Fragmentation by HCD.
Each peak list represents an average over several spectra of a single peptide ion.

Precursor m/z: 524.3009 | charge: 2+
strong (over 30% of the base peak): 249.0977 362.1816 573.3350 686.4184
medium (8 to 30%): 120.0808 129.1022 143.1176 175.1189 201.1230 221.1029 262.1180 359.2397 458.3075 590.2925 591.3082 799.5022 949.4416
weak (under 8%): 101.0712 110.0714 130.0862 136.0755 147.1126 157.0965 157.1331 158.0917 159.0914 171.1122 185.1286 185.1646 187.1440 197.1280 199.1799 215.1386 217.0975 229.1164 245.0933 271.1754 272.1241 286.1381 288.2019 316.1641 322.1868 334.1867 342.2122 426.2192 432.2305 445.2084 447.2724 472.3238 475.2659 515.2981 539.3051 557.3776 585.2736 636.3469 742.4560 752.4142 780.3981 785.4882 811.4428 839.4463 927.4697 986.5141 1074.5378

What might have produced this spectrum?
Q[Gln->pyro-Glu]HILDVALR
Match probability: 0.99
Not ruled out: none in contention

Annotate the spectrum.
b2 (249.0977); y6 (686.4184); y5 (573.3350); b3 (362.1816); y7 (799.5022); y4 (458.3075); a2 (221.1029); y1 (175.1189); int. LD-CO (201.1230); y3 (359.2397); b5 (590.2925); int. VA-CO (143.1176); a3 (334.1867); imm. H (110.0714); int. AL-CO (157.1331); int. VA (171.1122); y2 (288.2019); b4 (475.2659); y2-NH3 (271.1754); int. LD (229.1164); y3-NH3 (342.2122); int. AL (185.1286); a4 (447.2724); int. DVA (286.1381); prec-H2O²⁺ (515.2981); y1-NH3 (158.0917)